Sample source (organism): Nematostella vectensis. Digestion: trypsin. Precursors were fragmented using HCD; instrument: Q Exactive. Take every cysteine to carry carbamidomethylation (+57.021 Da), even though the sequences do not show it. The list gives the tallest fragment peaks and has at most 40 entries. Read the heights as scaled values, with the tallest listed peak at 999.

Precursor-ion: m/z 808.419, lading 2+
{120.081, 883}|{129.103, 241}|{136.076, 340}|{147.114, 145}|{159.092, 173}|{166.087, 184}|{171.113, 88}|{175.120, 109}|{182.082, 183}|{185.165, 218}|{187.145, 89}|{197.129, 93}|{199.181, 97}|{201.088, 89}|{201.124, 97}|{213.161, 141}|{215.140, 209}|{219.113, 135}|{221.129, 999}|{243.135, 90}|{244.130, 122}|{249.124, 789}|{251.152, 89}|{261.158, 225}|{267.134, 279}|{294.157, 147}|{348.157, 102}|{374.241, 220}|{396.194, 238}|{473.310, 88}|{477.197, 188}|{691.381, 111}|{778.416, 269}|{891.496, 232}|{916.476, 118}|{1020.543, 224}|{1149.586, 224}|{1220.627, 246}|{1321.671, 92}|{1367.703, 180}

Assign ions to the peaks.
120.081 (F immonium); 129.103 (y1-H2O); 147.114 (y1); 185.165 (int VL-CO); 201.088 (int AE); 201.124 (int IS); 213.161 (int VL); 215.140 (int EI-CO); 219.113 (int FA); 221.129 (a2); 243.135 (int EI); 244.130 (y2-NH3); 249.124 (b2); 261.158 (y2); 348.157 (int FAE); 374.241 (y3); 396.194 (b3); 473.310 (y4); 477.197 (int FAEE); 691.381 (y6); 778.416 (y7); 891.496 (y8); 1020.543 (y9); 1149.586 (y10); 1220.627 (y11); 1367.703 (y12)

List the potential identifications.
  TFFAEEISSMVLNK (90%)